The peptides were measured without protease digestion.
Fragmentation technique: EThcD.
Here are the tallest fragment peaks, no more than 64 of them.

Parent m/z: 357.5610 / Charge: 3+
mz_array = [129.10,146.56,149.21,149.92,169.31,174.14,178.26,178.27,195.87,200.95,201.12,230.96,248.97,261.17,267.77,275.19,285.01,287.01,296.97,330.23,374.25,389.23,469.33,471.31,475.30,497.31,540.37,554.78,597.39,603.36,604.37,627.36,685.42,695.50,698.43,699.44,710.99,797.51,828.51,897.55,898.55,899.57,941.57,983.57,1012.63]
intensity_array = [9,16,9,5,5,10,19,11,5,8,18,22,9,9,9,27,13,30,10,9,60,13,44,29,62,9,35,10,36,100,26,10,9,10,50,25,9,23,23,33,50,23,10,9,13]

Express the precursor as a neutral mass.
With 1.00728 as the proton mass, (m/z − 1.00728) × 3 = 1069.661 Da.

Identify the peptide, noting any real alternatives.
1. RTVTGAKPLK (near certain)

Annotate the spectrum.
469.33 = z4 | 540.37 = z5 | 597.39 = z6 | 698.43 = z7 | 797.51 = z8 | 898.55 = z9 | 174.14 = c1 | 275.19 = c2 | 374.25 = c3 | 475.30 = c4 | 603.36 = c6 | 828.51 = c8 | 941.57 = c9 | 471.31 = c9++ | 129.10 = y1-H2O | 897.55 = y9-NH3 | 699.44 = z7+H | 899.57 = z9+H | 201.12 = int(TV)